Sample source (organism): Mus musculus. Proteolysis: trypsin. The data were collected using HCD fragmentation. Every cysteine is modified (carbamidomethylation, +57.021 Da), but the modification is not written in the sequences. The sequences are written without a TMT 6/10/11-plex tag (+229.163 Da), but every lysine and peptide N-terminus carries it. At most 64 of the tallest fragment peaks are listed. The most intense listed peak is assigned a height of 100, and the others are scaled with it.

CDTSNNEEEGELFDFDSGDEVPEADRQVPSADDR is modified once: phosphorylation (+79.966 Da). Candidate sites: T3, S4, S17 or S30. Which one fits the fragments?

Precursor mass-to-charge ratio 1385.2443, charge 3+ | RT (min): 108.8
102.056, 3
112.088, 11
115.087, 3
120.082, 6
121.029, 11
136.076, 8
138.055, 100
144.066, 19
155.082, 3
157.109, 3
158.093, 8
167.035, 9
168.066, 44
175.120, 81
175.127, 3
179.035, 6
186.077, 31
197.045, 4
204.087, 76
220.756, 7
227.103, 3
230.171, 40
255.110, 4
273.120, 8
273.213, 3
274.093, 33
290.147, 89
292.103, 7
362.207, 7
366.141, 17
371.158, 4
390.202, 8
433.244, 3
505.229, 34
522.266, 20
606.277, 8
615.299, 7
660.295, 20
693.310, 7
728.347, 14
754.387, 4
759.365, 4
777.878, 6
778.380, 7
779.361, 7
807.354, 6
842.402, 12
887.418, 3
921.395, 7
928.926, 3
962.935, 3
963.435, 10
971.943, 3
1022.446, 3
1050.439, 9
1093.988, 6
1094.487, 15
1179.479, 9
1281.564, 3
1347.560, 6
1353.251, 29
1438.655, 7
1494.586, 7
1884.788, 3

Modified at S17: CDTSNNEEEGELFDFDS(ph)GDEVPEADRQVPSADDR. Agreement with b7 at 1050.439, b8 at 1179.479 and b11 at 1494.586 is found for S17 but not for S4. The ions y9^2+ at 522.266, y6 at 660.295 and y13^2+ at 728.347 fit S17 and not S30. Supporting ion data: b3 at 606.277, b7 at 1050.439 and b8 at 1179.479. Fit: S17, not T3.

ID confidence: 99%
Interpreted peaks: y2 (290.147) | y1 (175.120) | whole tag (230.171) | b2 (505.229) | y6 (660.295) | y9^2+ (522.266) | y20-98^2+ 13C (1094.487) | y13^2+ (728.347) | y15^2+ (842.402) | imm. R-17 (112.088) | b8 (1179.479) | b7 (1050.439) | y2-17 (273.120) | b1 (390.202) | y1-17 (158.093) | b3 (606.277) | y11^2+ (615.299) | y14^2+ 13C (778.380) | b11 (1494.586) | y13-17 (1438.655) | b4 (693.310) | a1 (362.207) | a5 (779.361) | b6 (921.395) | y14^2+ (777.878) | y20-98^2+ (1093.988) | imm. F (120.082) | b5 (807.354) | y7 (759.365) | int. PSAD (371.158) | y18-98^2+ (962.935) | a7 (1022.446) | imm. E (102.056) | int. PE (227.103) | y23-98^2+ (1281.564) | y1-18 (157.109) | y8 (887.418)